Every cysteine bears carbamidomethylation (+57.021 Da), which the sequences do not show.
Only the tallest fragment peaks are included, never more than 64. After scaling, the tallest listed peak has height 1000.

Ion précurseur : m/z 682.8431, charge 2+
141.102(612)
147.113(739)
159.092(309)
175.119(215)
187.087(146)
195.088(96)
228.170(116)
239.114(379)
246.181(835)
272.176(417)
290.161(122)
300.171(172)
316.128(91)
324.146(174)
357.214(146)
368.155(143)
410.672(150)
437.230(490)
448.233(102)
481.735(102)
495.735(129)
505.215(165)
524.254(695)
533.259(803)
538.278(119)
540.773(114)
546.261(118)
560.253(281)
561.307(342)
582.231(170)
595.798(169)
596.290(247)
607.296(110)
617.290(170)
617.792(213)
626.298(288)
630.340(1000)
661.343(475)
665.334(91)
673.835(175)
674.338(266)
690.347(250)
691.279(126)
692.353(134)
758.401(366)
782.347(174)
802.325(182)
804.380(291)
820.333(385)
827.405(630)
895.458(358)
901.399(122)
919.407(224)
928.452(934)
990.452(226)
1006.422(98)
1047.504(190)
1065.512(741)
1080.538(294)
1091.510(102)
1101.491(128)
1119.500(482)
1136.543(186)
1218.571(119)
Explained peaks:
147.113,y1
246.181,y2
561.307,y4
690.347,y5
827.405,y6
928.452,y7
1065.512,y8
533.259,y8^2
626.298,y9^2
300.171,b2
437.230,b3
538.278,b4
804.380,b6
990.452,b7
495.735,b7^2
1119.500,b8
560.253,b8^2
1218.571,b9
228.170,y2-H2O
357.214,y3-H2O
1047.504,y8-H2O
524.254,y8-H2O^2
617.290,y9-H2O^2
617.792,y9-NH3^2
1101.491,b8-H2O
272.176,a2
1091.510,a8
673.835,precursor-H2O^2
239.114,internal HT
316.128,internal EW
324.146,internal WH
368.155,internal THE
505.215,internal HTHE
582.231,internal HEWE
159.092,W immonium
674.338,precursor-H2O^2 M+1
Candidate: LWHTHEWEVK 0.99
PTMs: none
Chemical formula: C65H89N17O16
Cleavages seen: 9 of 9
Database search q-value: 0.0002
Source protein: Oil body-associated protein 1A (OBAP1A, Q9ZVY7)
Observed mass: 1363.672 Da
Residues the ladder does not order: none

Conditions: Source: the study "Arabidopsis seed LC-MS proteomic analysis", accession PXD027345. This one is from Arabidopsis thaliana. The sample: strain: Columbia-0; material: germinating seeds; genotype: wild type; extract: total protein, chloroform/methanol precipitation, tryptic digest. The proteins were cleaved with trypsin. Acquisition: HCD on Q Exactive HF.